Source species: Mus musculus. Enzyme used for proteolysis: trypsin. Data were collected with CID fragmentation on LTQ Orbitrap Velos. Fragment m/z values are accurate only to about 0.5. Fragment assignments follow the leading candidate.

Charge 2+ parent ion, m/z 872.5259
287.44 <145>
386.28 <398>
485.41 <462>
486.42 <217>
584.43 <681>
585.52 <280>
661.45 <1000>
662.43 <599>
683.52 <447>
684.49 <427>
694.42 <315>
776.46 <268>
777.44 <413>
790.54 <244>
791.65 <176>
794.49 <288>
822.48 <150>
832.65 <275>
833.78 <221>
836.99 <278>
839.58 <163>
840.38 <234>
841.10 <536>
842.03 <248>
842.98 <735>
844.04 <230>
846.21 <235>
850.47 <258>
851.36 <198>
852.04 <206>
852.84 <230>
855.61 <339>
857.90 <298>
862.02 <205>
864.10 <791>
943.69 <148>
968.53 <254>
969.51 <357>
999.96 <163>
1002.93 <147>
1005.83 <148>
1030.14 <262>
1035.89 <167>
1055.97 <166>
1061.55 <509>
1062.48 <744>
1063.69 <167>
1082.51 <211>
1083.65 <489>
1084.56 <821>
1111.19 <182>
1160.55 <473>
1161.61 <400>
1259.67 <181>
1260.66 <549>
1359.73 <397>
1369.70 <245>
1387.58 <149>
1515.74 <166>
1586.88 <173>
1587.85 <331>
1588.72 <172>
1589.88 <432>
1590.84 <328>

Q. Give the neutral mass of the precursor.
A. Mass (neutral) 1743.037 Da, computed as (m/z − 1.00728) × 2.

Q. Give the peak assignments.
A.
  661.45 y3
  584.43 b4
  1061.55 y7
  1083.65 b9
  1160.55 y8
  485.41 b3
  683.52 b5
  1161.61 y8 isotope
  386.28 b2
  585.52 b4 isotope
  776.46 y4
  968.53 b8
  1259.67 y9
  839.58 b7

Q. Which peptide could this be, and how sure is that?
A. {"(+229.16)-GVVVVGVEDREK(+229.16)": "99%"}

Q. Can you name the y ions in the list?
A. y3, y4, y7, y8 and y9.

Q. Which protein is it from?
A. Translational activator of cytochrome c oxidase 1 (Taco1, Q8K0Z7), residues 184 to 195.